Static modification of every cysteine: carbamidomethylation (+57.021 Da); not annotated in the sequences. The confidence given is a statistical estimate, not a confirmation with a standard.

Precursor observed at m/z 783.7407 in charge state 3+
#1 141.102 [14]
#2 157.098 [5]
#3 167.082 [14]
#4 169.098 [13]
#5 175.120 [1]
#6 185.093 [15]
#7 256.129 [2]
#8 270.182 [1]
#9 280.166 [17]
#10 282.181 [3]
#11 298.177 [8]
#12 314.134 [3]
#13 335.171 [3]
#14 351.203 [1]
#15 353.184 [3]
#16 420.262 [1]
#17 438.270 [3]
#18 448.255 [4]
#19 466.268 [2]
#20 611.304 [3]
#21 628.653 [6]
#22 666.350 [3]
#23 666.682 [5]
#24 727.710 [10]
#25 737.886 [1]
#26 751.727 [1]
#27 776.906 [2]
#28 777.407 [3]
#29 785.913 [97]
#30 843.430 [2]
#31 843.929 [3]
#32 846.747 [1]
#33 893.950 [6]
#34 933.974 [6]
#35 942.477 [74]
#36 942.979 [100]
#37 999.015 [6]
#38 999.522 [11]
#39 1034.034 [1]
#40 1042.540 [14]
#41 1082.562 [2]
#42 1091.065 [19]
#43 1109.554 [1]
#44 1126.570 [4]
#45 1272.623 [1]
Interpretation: PAPSLPTDPALYSGPFPFYRR
Confidence: good
Mass error: +2.1 ppm
Matched intensity: 96%
From protein: Decapping and exoribonuclease protein (DXO, O77932)
Location: 25-45
Organism: Homo sapiens
Matched peaks: 942.979 [y(16)++ iso1] | 785.913 [y(13)++] | 942.477 [y(16)++] | 1091.065 [y(19)++] | 280.166 [int(PSL-H2O)] | 185.093 [int(PS)] | 141.102 [a(2)] | 1042.540 [y(18)++] | 167.082 [int(PS-H2O)] | 169.098 [b(2)] | 999.522 [y(17)++ iso1] | 727.710 [y(19)+++] | 298.177 [int(PSL)] | 999.015 [y(17)++] | 933.974 [y(16)-NH3++] | 893.950 [y(15)++] | 157.098 [int(PS-CO)] | 448.255 [b(5)-H2O] | 1126.570 [y(9)] | 777.407 [y(13)-NH3++] | 353.184 [b(4)] | 843.929 [y(14)++ iso1] | 611.304 [int(PSLPTD)] | 314.134 [int(PTD)] | 438.270 [a(5)] | 335.171 [b(4)-H2O] | 282.181 [int(PAL)] | 256.129 [int(APS)] | 466.268 [b(5)] | 843.430 [y(14)++] | 1082.562 [y(19)-NH3++] | 776.906 [y(13)-H2O++] | 175.120 [y(1)] | 1034.034 [y(18)-NH3++] | 1109.554 [y(9)-NH3] | 1272.623 [y(10)-NH3]

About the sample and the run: The sample was prepared from Homo sapiens. Enzyme: trypsin. Peptides were fragmented with HCD.